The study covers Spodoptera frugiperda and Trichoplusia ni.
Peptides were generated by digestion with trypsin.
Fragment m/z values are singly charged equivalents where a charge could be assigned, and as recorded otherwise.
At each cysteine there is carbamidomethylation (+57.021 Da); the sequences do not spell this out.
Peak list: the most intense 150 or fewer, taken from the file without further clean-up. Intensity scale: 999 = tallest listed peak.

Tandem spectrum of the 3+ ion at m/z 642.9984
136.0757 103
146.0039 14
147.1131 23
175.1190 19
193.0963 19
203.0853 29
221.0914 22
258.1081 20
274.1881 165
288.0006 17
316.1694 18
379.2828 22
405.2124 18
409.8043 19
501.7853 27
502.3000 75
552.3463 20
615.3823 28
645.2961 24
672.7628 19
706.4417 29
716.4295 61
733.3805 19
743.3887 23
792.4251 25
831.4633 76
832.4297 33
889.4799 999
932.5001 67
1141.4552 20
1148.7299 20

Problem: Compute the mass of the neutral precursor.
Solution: It comes to 1925.973 Da, via (m/z − 1.00728) × 3.

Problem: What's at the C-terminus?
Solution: Arginine, R.

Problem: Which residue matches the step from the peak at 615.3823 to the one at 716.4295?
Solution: Spacing 101.0472 -> threonine (T), residue mass 101.0477.

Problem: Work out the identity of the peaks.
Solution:
y1 +R	175.12
y2 +V	274.19
y4 +LD	502.30
y5 +I	615.38
y6 +T	716.43
y7 +D	831.46
y8 +T	932.50
b3 +QYL	405.21
b7	832.43
b5-NH3	645.30
imm Y	136.08

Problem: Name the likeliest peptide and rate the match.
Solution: QYLQEIGYTDTILDVR [almost certain]

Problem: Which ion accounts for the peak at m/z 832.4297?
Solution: m/z 832.4297 = b7; the first 7 residues (QYLQEIG), charge 1+.

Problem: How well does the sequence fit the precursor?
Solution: That is an error of 0.0 ppm, since the calculated m/z is 642.9984.

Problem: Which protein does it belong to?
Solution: SFRICE_002609 (LOC118265212, A0A2H1VCR1, Spodoptera frugiperda), residues 153 to 168; it is shared, with other genes numbering 1.

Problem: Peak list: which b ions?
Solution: b3 and b7.